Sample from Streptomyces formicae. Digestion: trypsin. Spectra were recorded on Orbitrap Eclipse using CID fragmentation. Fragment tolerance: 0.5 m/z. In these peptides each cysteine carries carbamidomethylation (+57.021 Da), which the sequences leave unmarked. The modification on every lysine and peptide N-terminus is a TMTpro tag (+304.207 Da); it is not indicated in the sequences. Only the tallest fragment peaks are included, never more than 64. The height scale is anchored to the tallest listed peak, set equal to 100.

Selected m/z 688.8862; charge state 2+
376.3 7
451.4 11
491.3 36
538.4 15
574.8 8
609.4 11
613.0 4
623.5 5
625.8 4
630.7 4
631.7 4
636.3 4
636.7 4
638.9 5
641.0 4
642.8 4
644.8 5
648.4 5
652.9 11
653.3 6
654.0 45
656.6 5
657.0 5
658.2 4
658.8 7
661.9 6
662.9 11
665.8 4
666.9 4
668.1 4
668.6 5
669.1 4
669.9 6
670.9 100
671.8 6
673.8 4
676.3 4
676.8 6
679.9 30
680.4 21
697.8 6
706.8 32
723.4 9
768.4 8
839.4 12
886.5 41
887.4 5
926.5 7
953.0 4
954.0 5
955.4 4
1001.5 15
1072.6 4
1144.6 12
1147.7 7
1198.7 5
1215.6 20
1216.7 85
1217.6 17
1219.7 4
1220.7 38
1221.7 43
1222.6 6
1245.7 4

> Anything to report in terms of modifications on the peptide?
Nope.

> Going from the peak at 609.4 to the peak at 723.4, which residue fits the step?
The match is asparagine (N): gap 114.0, residue mass 114.0.

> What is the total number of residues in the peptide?
Residue count: 7.

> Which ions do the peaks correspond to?
451.4 -> y(1) +K; 538.4 -> y(2) +S; 609.4 -> y(3) +A; 723.4 -> y(4) +N; 886.5 -> y(5) +Y; 1001.5 -> y(6) +D; 376.3 -> b(1) +A; 491.3 -> b(2) +D; 768.4 -> b(4) +YN; 839.4 -> b(5) +A; 926.5 -> b(6) +S; 636.3 -> b(3)-H2O; 679.9 -> parent-H2O++; 887.4 -> y(5) iso1

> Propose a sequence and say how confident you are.
1. ADYNASK (almost certain)

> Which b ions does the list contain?
b1, b2, b4, b5 and b6.

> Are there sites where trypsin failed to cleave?
No.

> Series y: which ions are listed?
y1, y2, y3, y4, y5 and y6.